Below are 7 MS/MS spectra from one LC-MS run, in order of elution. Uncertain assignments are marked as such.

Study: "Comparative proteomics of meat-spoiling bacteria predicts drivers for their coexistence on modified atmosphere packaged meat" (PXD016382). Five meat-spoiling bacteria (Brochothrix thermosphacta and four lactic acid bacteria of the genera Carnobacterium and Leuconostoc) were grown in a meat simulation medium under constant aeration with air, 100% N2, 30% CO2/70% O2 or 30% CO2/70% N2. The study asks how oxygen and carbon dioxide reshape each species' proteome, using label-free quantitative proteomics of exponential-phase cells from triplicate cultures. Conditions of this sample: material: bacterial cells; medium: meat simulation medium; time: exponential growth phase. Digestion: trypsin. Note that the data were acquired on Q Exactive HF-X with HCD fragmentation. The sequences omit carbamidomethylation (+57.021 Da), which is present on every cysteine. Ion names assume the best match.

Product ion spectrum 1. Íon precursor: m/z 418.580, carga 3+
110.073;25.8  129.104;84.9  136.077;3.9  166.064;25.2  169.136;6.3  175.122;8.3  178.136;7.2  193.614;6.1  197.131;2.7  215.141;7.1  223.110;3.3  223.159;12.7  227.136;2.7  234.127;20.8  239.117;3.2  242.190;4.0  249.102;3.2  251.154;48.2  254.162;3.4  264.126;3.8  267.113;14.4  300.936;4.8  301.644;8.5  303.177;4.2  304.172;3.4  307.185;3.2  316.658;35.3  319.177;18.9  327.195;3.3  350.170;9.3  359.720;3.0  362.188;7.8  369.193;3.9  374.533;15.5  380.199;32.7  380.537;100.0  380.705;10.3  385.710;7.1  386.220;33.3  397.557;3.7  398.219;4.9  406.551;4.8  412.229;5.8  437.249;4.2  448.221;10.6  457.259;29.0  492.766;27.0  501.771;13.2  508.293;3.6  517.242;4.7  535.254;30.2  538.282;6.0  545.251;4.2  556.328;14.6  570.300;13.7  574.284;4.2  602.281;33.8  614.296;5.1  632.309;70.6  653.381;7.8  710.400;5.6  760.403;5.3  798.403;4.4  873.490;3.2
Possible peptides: no peptide assigned

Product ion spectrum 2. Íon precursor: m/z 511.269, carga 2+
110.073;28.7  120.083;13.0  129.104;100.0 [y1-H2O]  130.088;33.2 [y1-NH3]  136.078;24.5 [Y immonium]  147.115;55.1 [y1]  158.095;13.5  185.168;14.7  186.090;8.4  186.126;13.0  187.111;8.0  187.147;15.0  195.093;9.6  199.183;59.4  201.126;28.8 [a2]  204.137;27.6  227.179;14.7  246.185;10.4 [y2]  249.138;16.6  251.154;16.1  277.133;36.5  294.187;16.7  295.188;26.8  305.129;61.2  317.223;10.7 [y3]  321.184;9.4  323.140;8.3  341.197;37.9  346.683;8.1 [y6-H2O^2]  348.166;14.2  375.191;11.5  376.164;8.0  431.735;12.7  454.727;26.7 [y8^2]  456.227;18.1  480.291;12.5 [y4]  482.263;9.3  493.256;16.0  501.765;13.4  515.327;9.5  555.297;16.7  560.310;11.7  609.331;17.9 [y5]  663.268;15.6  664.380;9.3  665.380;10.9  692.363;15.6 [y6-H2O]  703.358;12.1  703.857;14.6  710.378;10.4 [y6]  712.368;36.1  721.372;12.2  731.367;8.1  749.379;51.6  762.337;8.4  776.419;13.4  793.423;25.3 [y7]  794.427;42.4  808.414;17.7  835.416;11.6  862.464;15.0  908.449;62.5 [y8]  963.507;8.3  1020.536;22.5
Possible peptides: {"LDT[-18.0106]TEYAVK": "weak, 45%", "LDTT[-18.0106]EYAVK": "very weak, 35%", "LD[-18.0106]TTEYAVK": "very weak, 5%"}
The fragments leave the site open.
From protein: 3-oxoacyl-[acyl-carrier-protein] synthase 2 (fabF, A0A1D2KUI8) | Residues: 40-48 | Protein's organism: Brochothrix thermosphacta

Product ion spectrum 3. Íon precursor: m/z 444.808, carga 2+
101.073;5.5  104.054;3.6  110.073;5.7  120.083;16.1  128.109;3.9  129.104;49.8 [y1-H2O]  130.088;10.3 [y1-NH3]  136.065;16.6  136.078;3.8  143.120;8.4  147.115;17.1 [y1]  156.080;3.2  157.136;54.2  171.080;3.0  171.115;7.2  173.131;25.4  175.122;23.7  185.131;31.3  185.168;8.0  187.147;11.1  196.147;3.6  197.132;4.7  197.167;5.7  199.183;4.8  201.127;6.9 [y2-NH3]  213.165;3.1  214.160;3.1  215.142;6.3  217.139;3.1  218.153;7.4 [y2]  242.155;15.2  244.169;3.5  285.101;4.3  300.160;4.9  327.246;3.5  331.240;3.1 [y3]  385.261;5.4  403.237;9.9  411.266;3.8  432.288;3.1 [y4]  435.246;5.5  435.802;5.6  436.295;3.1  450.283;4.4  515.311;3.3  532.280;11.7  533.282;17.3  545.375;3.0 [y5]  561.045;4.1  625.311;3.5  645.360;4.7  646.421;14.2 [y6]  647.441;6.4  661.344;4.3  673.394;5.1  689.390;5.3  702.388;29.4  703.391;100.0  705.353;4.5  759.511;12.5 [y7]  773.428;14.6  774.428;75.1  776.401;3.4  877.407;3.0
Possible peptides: {"KLTLTLAK picked at isotope +1": "strong, 90%"}
Molecular formula: C41H78N10O11 | Matched intensity: 17%

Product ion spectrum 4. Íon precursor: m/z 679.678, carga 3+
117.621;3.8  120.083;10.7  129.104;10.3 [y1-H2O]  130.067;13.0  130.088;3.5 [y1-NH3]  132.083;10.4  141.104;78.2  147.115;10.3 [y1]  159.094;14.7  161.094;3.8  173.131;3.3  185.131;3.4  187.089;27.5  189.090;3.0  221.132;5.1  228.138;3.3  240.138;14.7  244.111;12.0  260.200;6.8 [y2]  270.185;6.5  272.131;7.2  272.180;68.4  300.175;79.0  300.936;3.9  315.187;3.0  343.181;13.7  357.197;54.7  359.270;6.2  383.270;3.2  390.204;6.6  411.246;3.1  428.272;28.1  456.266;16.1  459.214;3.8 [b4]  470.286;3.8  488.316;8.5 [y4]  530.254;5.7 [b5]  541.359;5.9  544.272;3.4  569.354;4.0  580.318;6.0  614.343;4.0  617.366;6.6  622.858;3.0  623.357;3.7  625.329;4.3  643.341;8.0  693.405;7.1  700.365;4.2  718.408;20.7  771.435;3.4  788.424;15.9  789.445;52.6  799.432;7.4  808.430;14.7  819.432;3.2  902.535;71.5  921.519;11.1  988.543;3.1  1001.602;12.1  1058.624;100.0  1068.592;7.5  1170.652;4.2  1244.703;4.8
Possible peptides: {"ETVEAPEQQGTTNYDILK picked at isotope +1": "very weak, 20%", "KMPEEETGFSLGDLLGADK": "very weak, 15%", "none of these": "moderate, 65%"}
The evidence is split between these peptides.

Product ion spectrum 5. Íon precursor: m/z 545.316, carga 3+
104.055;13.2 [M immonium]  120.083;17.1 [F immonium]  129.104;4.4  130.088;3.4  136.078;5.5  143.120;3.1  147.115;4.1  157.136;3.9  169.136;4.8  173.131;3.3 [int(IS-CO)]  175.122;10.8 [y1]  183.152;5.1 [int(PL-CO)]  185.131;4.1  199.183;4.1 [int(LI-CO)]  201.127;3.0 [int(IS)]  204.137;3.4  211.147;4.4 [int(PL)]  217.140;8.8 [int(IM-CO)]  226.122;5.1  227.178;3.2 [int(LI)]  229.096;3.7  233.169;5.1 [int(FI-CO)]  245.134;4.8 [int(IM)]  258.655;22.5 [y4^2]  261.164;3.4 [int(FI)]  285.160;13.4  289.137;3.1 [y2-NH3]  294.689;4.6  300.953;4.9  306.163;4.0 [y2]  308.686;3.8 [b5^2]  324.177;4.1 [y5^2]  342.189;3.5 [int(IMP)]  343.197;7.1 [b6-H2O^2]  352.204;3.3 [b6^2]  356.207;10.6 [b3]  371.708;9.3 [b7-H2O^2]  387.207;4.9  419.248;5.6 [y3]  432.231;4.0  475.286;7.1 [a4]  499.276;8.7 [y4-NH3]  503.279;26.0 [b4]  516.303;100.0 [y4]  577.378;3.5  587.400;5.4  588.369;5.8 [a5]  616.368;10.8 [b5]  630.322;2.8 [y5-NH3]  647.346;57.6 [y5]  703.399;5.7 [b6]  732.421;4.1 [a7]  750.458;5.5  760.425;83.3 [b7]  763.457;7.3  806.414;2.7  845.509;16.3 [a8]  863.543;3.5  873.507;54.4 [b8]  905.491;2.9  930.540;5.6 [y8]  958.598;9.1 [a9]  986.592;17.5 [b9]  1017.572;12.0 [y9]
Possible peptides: {"RAQFISGLIMPLMR picked at isotope +1": "very strong, 99%"}
Molecular formula: C73H125N21O17S2 | Matched intensity: 85% | From protein: ABC transporter ATP-binding protein (BTBSAS_160006, A0A1D2L2S1) | Residues: 259-272 | Protein's organism: Brochothrix thermosphacta

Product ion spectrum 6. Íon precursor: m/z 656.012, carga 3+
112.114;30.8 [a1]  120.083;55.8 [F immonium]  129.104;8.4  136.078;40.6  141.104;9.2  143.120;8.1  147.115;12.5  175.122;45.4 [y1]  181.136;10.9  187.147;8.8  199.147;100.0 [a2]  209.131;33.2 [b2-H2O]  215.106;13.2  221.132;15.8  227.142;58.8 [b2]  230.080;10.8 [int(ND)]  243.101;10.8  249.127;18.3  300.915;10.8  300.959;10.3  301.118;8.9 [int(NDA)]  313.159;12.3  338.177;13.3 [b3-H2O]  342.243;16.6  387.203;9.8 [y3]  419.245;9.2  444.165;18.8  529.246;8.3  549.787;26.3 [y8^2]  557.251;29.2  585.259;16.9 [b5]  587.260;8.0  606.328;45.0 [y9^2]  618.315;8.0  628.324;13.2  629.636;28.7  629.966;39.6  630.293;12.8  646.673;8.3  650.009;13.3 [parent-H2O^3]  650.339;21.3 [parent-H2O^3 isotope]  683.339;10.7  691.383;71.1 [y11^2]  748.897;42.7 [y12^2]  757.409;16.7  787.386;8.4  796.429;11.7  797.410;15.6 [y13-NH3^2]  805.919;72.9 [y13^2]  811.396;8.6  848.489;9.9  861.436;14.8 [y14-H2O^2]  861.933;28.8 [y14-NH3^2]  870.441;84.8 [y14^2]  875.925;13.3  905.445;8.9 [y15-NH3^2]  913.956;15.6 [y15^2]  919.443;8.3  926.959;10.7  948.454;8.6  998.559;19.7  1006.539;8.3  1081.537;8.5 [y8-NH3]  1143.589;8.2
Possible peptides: {"[+26.0157]-LSENDAVIFFNFRPDR": "moderate, 80%", "none of these": "very weak, 20%"}

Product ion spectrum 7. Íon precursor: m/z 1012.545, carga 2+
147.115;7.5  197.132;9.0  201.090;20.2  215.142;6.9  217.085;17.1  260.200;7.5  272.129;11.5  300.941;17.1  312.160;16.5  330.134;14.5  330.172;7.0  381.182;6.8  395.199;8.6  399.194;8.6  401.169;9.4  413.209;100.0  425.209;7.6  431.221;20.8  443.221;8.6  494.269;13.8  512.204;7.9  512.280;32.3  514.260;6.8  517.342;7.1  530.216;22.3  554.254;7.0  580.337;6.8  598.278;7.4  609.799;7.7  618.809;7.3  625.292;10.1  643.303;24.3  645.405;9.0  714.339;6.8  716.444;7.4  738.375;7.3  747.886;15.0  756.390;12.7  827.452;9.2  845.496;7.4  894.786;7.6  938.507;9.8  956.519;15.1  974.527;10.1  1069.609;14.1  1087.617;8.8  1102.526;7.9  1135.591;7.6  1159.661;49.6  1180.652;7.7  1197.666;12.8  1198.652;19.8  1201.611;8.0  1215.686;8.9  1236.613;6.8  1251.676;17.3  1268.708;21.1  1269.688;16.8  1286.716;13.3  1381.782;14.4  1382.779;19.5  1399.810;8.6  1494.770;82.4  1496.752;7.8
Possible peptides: none found